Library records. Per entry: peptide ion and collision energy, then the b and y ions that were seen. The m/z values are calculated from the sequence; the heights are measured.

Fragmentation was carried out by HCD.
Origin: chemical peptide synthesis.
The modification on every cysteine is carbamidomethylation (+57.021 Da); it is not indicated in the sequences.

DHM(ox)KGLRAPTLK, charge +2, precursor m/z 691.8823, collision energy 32
1236.652  4 [b11] / 1130.671  16 [y10] / 983.636  36 [y9]
925.467  4 [b8] / 855.541  45 [y8] / 854.430  5 [b7]
798.520  7 [y7] / 685.436  7 [y6] / 634.369  67 [y11++]
618.830  15 [b11++] / 565.839  14 [y10++] / 562.287  7 [b10++]
529.334  8 [y5] / 528.224  4 [b4] / 458.297  13 [y4]
400.129  13 [b3] / 260.197  12 [y2] / 253.093  100 [b2]
147.113  23 [y1]

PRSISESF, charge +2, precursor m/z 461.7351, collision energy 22
825.410  2 [y7] / 757.384  98 [b7] / 670.352  100 [b6]
669.309  1 [y6] / 541.309  17 [b5] / 469.193  4 [y4]
454.277  20 [b4] / 382.161  3 [y3] / 379.196  52 [b7++]
335.680  11 [b6++] / 271.158  2 [b5++] / 254.161  4 [b2]
253.118  72 [y2] / 166.086  86 [y1]

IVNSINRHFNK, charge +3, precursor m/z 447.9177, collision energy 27
928.511  1 [y7] / 815.427  3 [y6] / 614.831  54 [y10++]
565.297  100 [y9++] / 545.283  1 [y4] / 508.275  10 [y8++]
464.759  2 [y7++] / 408.224  4 [y3] / 261.156  5 [y2]
213.160  9 [b2] / 147.113  2 [y1]

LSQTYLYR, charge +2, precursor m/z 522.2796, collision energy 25
930.468  76 [y7] / 843.436  73 [y6] / 715.377  100 [y5]
706.377  2 [b6] / 614.330  51 [y4] / 593.293  2 [b5]
465.738  13 [y7++] / 451.266  30 [y3] / 430.230  8 [b4]
422.222  30 [y6++] / 338.182  29 [y2] / 329.182  6 [b3]
307.668  4 [y4++] / 201.123  33 [b2] / 175.119  10 [y1]

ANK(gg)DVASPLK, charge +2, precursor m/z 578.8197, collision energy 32
1085.595  2 [y9] / 1010.527  3 [b9] / 971.552  40 [y8]
800.390  8 [b7] / 729.414  100 [y7] / 713.358  5 [b6]
642.321  7 [b5] / 614.387  41 [y6] / 543.301  16 [y9++]
515.319  47 [y5] / 486.280  32 [y8++] / 444.282  47 [y4]
428.225  23 [b3] / 357.250  67 [y3] / 260.197  8 [y2]
186.087  14 [b2] / 147.113  28 [y1]

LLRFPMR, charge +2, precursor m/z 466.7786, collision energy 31
758.438  44 [b6] / 706.382  4 [y5] / 550.281  49 [y4]
530.345  18 [b4] / 410.237  7 [y6++] / 403.212  27 [y3]
383.277  22 [b3] / 379.723  2 [b6++] / 353.694  13 [y5++]
314.202  13 [b5++] / 227.175  15 [b2] / 175.119  100 [y1]

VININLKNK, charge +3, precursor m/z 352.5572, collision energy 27
843.505  28 [y7] / 729.462  37 [y6] / 616.378  100 [y5]
502.335  22 [y4] / 478.798  61 [y8++] / 422.256  88 [y7++]
389.251  20 [y3] / 365.235  20 [y6++] / 327.203  4 [b3]
308.692  5 [y5++] / 261.156  23 [y2] / 213.160  15 [b2]
147.113  8 [y1]

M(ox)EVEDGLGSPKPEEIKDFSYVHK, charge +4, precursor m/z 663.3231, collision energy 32
1491.748  12 [y12] / 1252.586  6 [b22++] / 1138.066  8 [y20++]
1073.544  20 [y19++] / 1023.526  28 [y8] / 1016.031  19 [y18++]
987.520  6 [y17++] / 930.978  61 [y16++] / 902.467  20 [y15++]
895.431  100 [y7] / 878.427  11 [b16++] / 858.951  58 [y14++]
835.083  6 [y22+++] / 814.380  12 [b15++] / 810.425  17 [y13++]
792.069  48 [y21+++] / 789.707  3 [b21+++] / 780.404  52 [y6]
759.046  62 [y20+++] / 757.838  3 [b14++] / 746.378  62 [y12++]
716.032  42 [y19+++] / 693.316  3 [b13++] / 677.690  28 [y18+++]
677.245  11 [b6] / 673.319  11 [b18+++] / 658.683  5 [y17+++]
633.336  38 [y5] / 620.988  14 [y16+++] / 601.981  9 [y15+++]
572.970  8 [y14+++] / 568.809  36 [y9++] / 546.303  11 [y4]
512.267  30 [y8++] / 505.196  6 [b4] / 448.219  8 [y7++]
383.240  9 [y3] / 376.154  62 [b3] / 284.172  72 [y2]
277.085  70 [b2] / 147.113  39 [y1]

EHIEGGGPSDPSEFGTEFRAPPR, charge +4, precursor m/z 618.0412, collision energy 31
979.412  12 [b10] / 864.385  3 [b9] / 846.902  7 [y15++]
803.386  7 [y14++] / 745.873  100 [y13++] / 697.347  44 [y12++]
680.300  32 [b7] / 653.831  23 [y11++] / 623.278  6 [b6]
597.288  3 [y16+++] / 589.309  30 [y10++] / 566.257  2 [b5]
535.927  1 [y14+++] / 515.775  15 [y9++] / 509.235  6 [b4]
497.584  29 [y13+++] / 487.264  2 [y8++] / 440.262  2 [y4]
436.741  1 [y7++] / 432.696  1 [b9++] / 389.180  1 [b8++]
380.193  9 [b3] / 372.219  7 [y6++] / 369.224  3 [y3]
267.109  10 [b2] / 175.119  2 [y1]

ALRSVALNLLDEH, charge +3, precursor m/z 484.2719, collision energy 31
938.578  9 [b9] / 853.441  3 [y7] / 825.494  63 [b8]
740.357  18 [y6] / 711.451  46 [b7] / 626.314  23 [y5]
598.367  64 [b6] / 527.330  14 [b5] / 513.230  66 [y4]
469.793  3 [b9++] / 428.262  12 [b4] / 413.251  6 [b8++]
400.146  61 [y3] / 356.229  3 [b7++] / 313.661  3 [y5++]
299.687  9 [b6++] / 285.119  35 [y2] / 264.169  4 [b5++]
257.119  4 [y4++] / 214.634  2 [b4++] / 185.128  5 [b2]
156.077  100 [y1]

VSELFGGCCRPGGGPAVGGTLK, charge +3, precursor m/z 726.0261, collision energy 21
1039.001  7 [y21++] / 1010.563  4 [y12] / 995.485  11 [y20++]
930.964  19 [y19++] / 874.422  80 [y18++] / 800.888  100 [y17++]
772.377  20 [y16++] / 743.866  6 [y15++] / 663.851  5 [y14++]
633.324  2 [b6] / 583.836  2 [y13++] / 583.758  4 [b10++]
576.303  12 [b5] / 505.785  2 [y12++] / 429.234  18 [b4]
316.150  15 [b3] / 187.108  7 [b2]